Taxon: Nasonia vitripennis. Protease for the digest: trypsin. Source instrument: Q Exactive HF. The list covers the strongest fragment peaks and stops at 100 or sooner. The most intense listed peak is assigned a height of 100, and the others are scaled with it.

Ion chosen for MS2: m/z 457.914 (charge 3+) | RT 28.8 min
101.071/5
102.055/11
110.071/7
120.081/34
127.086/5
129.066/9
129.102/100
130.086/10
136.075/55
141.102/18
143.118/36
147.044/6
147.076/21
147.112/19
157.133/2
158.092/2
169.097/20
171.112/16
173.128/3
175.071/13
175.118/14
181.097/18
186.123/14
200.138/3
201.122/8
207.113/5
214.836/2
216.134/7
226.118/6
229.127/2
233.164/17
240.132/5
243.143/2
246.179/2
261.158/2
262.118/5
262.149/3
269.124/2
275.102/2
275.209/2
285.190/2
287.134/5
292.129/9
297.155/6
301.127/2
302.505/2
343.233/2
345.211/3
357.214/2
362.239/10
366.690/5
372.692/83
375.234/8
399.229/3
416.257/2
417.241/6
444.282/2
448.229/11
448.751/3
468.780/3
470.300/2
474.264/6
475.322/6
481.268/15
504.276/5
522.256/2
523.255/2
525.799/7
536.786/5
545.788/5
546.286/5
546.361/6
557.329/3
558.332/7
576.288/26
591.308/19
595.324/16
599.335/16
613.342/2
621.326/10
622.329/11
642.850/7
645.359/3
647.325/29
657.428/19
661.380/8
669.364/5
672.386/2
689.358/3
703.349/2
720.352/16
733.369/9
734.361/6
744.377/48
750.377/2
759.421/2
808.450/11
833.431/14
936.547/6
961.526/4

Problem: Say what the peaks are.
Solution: 147.11 = y1 +K | 275.21 = y2 +K | 362.24 = y3 +S | 475.32 = y4 +L | 546.36 = y5 +A | 661.38 = y6 +D | 808.45 = y7 +F | 936.55 = y8 +K | 468.78 = y8^2 | 525.80 = y9^2 +N | 599.34 = y10^2 +F | 642.85 = y11^2 +S | 175.07 = b2 +SS | 129.10 = y1-H2O | 130.09 = y1-NH3 | 345.21 = y3-NH3 | 147.08 = a2 | 120.08 = imm F

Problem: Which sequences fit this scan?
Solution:
1. SSFNKFDALSKK - very strong

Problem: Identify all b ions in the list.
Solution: b2.